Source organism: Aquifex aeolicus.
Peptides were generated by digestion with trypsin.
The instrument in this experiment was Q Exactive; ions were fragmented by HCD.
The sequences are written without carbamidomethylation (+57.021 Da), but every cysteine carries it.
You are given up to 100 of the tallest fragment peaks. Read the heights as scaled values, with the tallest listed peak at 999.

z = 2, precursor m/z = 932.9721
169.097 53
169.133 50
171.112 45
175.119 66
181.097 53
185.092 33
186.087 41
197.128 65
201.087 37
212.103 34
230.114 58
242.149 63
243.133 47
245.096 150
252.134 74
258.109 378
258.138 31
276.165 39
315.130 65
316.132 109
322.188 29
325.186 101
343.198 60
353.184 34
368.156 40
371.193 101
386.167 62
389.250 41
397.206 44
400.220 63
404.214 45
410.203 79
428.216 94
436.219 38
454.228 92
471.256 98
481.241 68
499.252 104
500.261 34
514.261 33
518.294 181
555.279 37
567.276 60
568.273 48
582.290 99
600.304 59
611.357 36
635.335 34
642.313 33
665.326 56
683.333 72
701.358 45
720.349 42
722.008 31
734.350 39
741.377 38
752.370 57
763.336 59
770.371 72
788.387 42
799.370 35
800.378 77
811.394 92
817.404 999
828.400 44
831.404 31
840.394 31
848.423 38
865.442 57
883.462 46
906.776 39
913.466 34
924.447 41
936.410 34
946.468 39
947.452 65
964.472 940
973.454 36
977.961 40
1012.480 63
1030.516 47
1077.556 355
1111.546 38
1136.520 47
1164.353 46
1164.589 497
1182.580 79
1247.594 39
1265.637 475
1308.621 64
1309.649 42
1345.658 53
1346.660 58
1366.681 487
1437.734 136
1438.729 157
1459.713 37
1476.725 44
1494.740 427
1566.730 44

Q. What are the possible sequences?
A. GAELGATTSIFPSDEITR (prob. 0.99)

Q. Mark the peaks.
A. 817.40 -> y(7); 964.47 -> y(8); 1164.59 -> y(10); 1366.68 -> y(12); 1265.64 -> y(11); 1494.74 -> y(14); 258.11 -> b(3); 1077.56 -> y(9); 518.29 -> y(4); 1438.73 -> y(13) isotope; 1437.73 -> y(13); 499.25 -> b(6); 371.19 -> b(4); 582.29 -> b(7)-18; 471.26 -> a(6); 428.22 -> b(5); 410.20 -> b(5)-18; 800.38 -> y(7)-17; 683.33 -> b(8)-18; 770.37 -> b(9)-18; 481.24 -> b(6)-18; 175.12 -> y(1); 947.45 -> y(8)-17; 242.15 -> internal LGA; 400.22 -> a(5); 343.20 -> a(4); 600.30 -> b(7); 230.11 -> a(3); 1030.52 -> b(11)-18; 243.13 -> internal EL; 883.46 -> b(10)-18; 171.11 -> internal LG; 1476.73 -> y(14)-18; 720.35 -> y(6); 788.39 -> b(9); 389.25 -> y(3); 924.45 -> precursor-17(2+); 946.47 -> y(8)-18; 276.17 -> y(2); 201.09 -> internal AE; 353.18 -> b(4)-18; 185.09 -> internal PS